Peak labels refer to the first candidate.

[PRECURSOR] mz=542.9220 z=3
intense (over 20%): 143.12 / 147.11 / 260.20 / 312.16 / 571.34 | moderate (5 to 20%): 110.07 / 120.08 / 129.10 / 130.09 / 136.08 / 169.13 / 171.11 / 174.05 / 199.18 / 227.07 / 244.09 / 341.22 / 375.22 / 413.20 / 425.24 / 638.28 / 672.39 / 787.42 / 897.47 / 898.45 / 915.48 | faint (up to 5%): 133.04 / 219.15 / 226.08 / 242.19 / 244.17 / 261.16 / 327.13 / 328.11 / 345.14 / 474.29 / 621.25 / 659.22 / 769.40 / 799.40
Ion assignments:
147.11  y1 +K
261.16  y2 +N
659.22  b5
129.10  y1-H2O
130.09  y1-NH3
110.07  Imm-H
133.04  Imm-C(cam)
136.08  Imm-Y
Match: C[Pyro-carbamidomethyl]HYTNIAC[Carbamidomethyl]LLHNK
Confidence in the match: doubtful, 35%
Alternative assignments: ENTDPYKQSTSNNK isolated at M+1, doubtful, 20%
Neutral mass: 1625.744 Da

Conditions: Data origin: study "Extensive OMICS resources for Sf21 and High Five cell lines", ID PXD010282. The study's record names Spodoptera frugiperda and Trichoplusia ni. The sample: strain: Sf21; material: cells; extract: tryptic peptides, high pH reversed-phase prefractionated; method: MaxQuant Andromeda peak list, HCD FTMS. For digestion, trypsin was used. These are deconvoluted peaks, so an ion of higher charge, the precursor included, can appear at its 1+ m/z.